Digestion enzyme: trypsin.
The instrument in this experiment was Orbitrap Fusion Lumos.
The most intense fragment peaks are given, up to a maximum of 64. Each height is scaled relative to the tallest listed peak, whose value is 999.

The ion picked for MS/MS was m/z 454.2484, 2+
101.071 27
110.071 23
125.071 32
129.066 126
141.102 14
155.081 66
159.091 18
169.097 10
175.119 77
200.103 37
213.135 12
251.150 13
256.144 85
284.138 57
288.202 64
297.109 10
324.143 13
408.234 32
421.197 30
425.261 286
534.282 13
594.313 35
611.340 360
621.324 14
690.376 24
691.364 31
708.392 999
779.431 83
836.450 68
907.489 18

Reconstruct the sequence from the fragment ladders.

The 2+ precursor at m/z 454.2484 corresponds to a neutral mass of 906.482 Da.

Reading the y ions from the C-terminus, with water plus a proton (19.018) as the start:
y1 175.119: +156.101 = R
y2 288.202: +113.083 = L/I
y3 425.261: +137.059 = H
y4 611.340: +186.079 = W
y5 708.392: +97.052 = P
y6 779.431: +71.039 = A
y7 836.450: +57.019 = G
Last y ion to whole peptide (MH+): 71.04 = A

From the N-terminus, the b series, with one proton (1.007) as its origin:
b(n) 129.066: +128.059 = a mass that would fit Q, or A + G
b(n) 200.103: +71.037 = A

Matched to AGAPWHLR, 906.482 Da calc. The masses do not tell L from I, so that choice is not read from the ladders.

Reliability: near certain
Ions assigned:
- 175.12: y1
- 288.20: y2
- 425.26: y3
- 611.34: y4
- 708.39: y5
- 779.43: y6
- 836.45: y7
- 129.07: b2
- 200.10: b3
- 408.23: y3-17
- 594.31: y4-17
- 691.36: y5-17
- 101.07: a2
- 907.49: parent
- 141.10: internal-AP-28
- 169.10: internal-AP
- 251.15: internal-HL
- 256.14: internal-PW-28
- 284.14: internal-PW
- 324.14: internal-WH
- 421.20: internal-PWH
- 534.28: internal-PWHL
- 110.07: H immonium
- 159.09: W immonium